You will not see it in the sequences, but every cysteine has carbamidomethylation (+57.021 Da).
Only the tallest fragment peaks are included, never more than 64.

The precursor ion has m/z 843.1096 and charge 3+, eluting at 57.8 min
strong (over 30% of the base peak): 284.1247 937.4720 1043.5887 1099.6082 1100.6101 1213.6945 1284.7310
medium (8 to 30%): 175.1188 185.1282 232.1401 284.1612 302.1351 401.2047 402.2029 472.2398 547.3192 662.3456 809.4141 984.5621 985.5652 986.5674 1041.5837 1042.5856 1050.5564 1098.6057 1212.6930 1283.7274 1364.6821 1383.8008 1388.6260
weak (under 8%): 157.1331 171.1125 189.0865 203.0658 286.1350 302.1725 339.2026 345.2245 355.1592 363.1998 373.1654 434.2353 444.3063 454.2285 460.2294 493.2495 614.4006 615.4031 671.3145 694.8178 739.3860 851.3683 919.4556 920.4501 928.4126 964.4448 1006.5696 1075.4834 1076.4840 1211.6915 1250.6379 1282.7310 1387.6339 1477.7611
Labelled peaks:
175.1188 y1
189.0865 b2
284.1612 b3-H2O
302.1725 b3
363.1998 y3
434.2353 y4
547.3192 y5
662.3456 y6
739.3860 b14++
809.4141 y7
919.4556 y8-H2O
920.4501 y8-NH3
937.4720 y8
1006.5696 b10
1050.5564 y9
1250.6379 b12
1364.6821 b13
1477.7611 b14
Matches:
* TSIVIGGHQIEDNLLQFDLATSR (confidence 0.99)
Modified residues: none
Formula: C110H179N31O37
Error: -0.3 ppm
Cleavages seen: 13 of 22
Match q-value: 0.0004
Measured neutral mass: 2526.307 Da
Residues whose order the peaks leave open: T1-S2, V4-I10, E11-D12, T21-S22
Another precursor seems to contribute: DSVVALGGPSWAVVLGR/2 at m/z 841.96, with b2 203.0658, y2 232.1401, b3 302.1351, y3 345.2245, b4 401.2047, b5 472.2398, y6 614.4006, y9 984.5621, y10 1041.5837, y11 1098.6057, y12 1211.6915, y13 1282.7310

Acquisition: The sample material stems from Olea europaea subsp. europaea. The sample: strain: cultivar Galega vulgar, embryogenic line; material: conditioned culture medium (secretome). Protease used: trypsin. The mass spectrometer used for acquisition was Orbitrap Exploris 240.